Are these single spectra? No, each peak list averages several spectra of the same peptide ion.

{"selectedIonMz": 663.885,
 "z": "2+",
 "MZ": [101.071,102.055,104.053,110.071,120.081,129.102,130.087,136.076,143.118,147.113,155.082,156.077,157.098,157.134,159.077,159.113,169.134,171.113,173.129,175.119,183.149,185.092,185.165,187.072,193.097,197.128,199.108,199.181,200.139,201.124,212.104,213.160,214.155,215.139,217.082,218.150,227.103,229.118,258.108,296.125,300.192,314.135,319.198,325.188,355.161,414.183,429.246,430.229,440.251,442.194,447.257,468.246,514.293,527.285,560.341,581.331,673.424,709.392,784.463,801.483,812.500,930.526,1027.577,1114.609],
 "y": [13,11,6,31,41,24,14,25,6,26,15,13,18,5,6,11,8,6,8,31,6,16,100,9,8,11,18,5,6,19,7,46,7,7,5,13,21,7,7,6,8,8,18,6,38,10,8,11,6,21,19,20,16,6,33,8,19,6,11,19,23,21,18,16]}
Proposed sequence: VISPEQILQTAK
Probability: 99%
Mods: none; Formula: C59H103N15O19; Calculated mass: 1325.7555 Da; Intensity explained: 67%
Matched peaks: 101.071: imm Q | 102.055: imm E | 129.102: y1-H2O | 130.087: y1-NH3 | 147.113: y1 | 157.098: int SP-CO | 185.092: int SP | 185.165: a2 | 199.108: int PE-CO | 200.139: y2-H2O | 201.124: y2-NH3 | 213.160: b2 | 218.150: y2 | 227.103: int PE | 258.108: int EQ | 296.125: int SPE-H2O | 300.192: b3 | 314.135: int SPE | 319.198: y3 | 355.161: int PEQ | 429.246: y4-H2O | 430.229: y4-NH3 | 442.194: int SPEQ | 447.257: y4 | 468.246: int PEQI | 514.293: y9++ | 560.341: y5 | 581.331: int PEQIL | 673.424: y6 | 709.392: int PEQILQ | 784.463: y7-NH3 | 801.483: y7 | 930.526: y8 | 1027.577: y9 | 1114.609: y10

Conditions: The sample was sourced from Escherichia coli. How were the ions fragmented? By HCD.